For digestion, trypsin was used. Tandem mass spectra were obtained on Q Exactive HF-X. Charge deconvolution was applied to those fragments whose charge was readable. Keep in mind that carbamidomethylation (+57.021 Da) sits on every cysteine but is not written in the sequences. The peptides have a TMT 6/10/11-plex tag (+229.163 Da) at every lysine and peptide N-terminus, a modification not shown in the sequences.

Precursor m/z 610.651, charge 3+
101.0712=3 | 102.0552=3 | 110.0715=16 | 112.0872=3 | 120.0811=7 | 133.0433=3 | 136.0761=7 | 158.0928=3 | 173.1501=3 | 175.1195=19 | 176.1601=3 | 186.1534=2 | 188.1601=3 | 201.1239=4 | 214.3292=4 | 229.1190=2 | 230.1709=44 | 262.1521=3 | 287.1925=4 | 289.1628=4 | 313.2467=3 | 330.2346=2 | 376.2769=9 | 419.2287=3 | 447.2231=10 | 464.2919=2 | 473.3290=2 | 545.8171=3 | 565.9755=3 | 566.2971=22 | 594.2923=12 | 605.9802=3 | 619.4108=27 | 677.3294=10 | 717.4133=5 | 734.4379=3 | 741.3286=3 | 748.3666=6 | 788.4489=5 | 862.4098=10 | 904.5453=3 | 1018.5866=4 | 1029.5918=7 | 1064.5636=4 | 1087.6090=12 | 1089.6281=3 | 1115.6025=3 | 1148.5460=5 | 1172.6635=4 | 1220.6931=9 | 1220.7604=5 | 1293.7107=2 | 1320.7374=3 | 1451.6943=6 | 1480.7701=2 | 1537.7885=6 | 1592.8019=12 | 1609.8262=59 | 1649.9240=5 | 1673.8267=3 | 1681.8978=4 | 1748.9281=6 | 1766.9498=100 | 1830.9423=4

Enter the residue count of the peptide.
12 amino acid residues.

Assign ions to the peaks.
immonium R-NH3: 112.0872
immonium F: 120.0811
immonium C(cam): 133.0433
y1-NH3: 158.0928
y1: 175.1195
intact tag: 230.1709
y2: 262.1521
b1: 287.1925
a2: 419.2287
b2: 447.2231
a3: 566.2971
b3: 594.2923
y3: 619.4108
b4-CH4SO: 677.3294
y4-NH3: 717.4133
y4: 734.4379
b4: 741.3286
b5-CH4SO: 748.3666
y5-NH3: 788.4489
b6-CH4SO: 862.4098
y6: 904.5453
y7: 1018.5866
y8: 1089.6281
y9-CH4SO: 1172.6635

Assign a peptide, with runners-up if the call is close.
  GCFM(+15.99)ANVADKSR | 0.99

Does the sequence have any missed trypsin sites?
missed=1; after K10.